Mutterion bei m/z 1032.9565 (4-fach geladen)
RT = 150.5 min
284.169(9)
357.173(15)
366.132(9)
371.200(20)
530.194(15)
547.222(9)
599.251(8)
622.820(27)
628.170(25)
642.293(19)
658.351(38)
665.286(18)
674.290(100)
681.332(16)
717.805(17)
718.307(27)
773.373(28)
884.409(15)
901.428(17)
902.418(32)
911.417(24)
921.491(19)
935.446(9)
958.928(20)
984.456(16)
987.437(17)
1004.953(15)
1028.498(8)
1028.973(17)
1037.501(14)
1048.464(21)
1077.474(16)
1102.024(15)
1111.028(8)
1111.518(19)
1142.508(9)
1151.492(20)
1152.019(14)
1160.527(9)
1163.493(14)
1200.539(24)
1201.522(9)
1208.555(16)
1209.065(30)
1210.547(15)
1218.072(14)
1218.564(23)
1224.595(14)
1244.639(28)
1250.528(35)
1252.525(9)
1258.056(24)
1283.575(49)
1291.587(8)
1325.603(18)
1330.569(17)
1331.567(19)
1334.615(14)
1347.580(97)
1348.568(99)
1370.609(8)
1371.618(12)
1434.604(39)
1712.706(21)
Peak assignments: 284.169 = y2 | 371.200 = y3 | 658.351 = y6 | 773.373 = y7 | 901.428 = y8 | 1048.464 = y9 | 1163.493 = y10 | 1250.528 = y11 | 1347.580 = y12 | 674.290 = y12 2+ | 1434.604 = y13 | 717.805 = y13 2+ | 1712.706 = y15 | 1209.065 = b23 2+ | 884.409 = y8-NH3 | 1283.575 = y12-CH4SO | 642.293 = y12-CH4SO 2+ | 665.286 = y12-H2O 2+ | 1370.609 = y13-CH4SO | 547.222 = b5-H3PO4 | 628.170 = b5-NH3 | 958.928 = b18-NH3 2+ | 987.437 = b19-NH3 2+ | 1200.539 = b23-NH3 2+ | 1258.056 = b24-NH3 2+ | 718.307 = y13 2+ iso1 | 1371.618 = y13-CH4SO iso1
Match: QS(ph)PDHPTVGAGVLHITENGPTEVDYSPSDM(ox)QDSSLSHK
Reliability: 85%
PTMs: phosphorylation on S2 and oxidation on M30; Bond coverage: 11 of 37; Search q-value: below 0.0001; Measured neutral mass: 4127.797 Da

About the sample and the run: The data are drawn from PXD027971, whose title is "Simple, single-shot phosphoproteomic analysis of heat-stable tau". Organisms in this study: Macaca mulatta and Rattus norvegicus. Conditions of this sample: material: dorsolateral prefrontal cortex; time: 15.5 years of age; age group: young; extract: heat-stable fraction, TiO2 phosphopeptide enrichment. The digest was prepared with trypsin. Which instrument? Q Exactive.